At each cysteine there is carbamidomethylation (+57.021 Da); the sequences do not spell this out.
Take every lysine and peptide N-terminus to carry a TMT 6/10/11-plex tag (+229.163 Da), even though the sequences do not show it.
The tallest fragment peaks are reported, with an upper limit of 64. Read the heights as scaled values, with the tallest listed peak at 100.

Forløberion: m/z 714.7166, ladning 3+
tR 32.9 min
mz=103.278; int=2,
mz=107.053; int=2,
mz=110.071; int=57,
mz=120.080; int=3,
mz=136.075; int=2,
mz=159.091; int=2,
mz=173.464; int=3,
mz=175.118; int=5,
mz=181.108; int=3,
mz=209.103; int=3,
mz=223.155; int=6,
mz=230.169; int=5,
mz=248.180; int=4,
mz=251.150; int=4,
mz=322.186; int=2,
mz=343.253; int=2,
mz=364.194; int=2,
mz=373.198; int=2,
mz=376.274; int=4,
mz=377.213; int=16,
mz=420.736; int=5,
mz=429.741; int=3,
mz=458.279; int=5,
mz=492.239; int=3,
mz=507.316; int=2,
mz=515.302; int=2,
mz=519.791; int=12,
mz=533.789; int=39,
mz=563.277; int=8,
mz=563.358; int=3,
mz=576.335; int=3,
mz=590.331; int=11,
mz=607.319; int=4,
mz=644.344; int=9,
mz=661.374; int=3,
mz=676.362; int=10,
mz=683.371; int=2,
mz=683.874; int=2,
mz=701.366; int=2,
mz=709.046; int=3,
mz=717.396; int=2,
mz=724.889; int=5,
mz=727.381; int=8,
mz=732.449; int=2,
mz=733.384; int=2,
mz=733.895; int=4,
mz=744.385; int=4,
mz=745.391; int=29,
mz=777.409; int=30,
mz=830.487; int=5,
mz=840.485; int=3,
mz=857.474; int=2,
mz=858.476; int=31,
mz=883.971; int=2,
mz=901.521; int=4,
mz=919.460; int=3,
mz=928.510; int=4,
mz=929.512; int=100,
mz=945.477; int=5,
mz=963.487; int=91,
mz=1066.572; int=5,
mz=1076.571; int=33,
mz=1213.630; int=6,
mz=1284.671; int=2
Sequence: LDGETLAHIWTLADTTR - 99%
Mods: only the fixed ones
Molecular formula: C92[13C]4H153N24[15N]O30
Theoretical neutral mass: 2141.1320 Da
Explained intensity: 87%
Backbone bonds with an ion: 15 of 16
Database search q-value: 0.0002
From protein: Actin cytoskeleton-regulatory complex protein PAN1 (CTHT_0023240, G0S4R3)
Protein's organism: Chaetomium thermophilum
Precursor neutral mass: 2141.128 Da
Assignments: 110.071 [Imm-H], 159.091 [Imm-W], 175.118 [y1], 181.108 [int AH-CO], 209.103 [int AH], 223.155 [int HI-CO], 230.169 [intact tag], 251.150 [int HI], 322.186 [int LAH], 343.253 [b1], 377.213 [y3], 458.279 [b2], 492.239 [y4], 515.302 [b3], 533.789 [b8++], 563.277 [y5], 590.331 [b9++], 607.319 [y10++], 644.344 [b4], 676.362 [y6], 683.371 [b10++], 683.874 [b10++ 13C], 709.046 [p-NH3+++], 717.396 [a5], 724.889 [b11-H2O++], 727.381 [b5-H2O], 733.895 [b11++], 745.391 [b5], 777.409 [y7], 858.476 [b6], 901.521 [a7], 929.512 [b7], 945.477 [y8-H2O], 963.487 [y8], 1066.572 [b8], 1076.571 [y9], 1213.630 [y10], 1284.671 [y11]

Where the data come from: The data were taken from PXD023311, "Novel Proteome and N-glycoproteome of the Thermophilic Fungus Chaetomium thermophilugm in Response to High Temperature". Sample organism: Thermochaetoides thermophila. The sample: strain: CGMCC 3.17990; material: mycelium; medium: CCM medium; time: 3 days growth; temperature: 30, 50 and 55 °C mixed in one TMT set; fraction: 10. enzyme=trypsin. Fragmentation by HCD; spectra measured on Q Exactive Plus.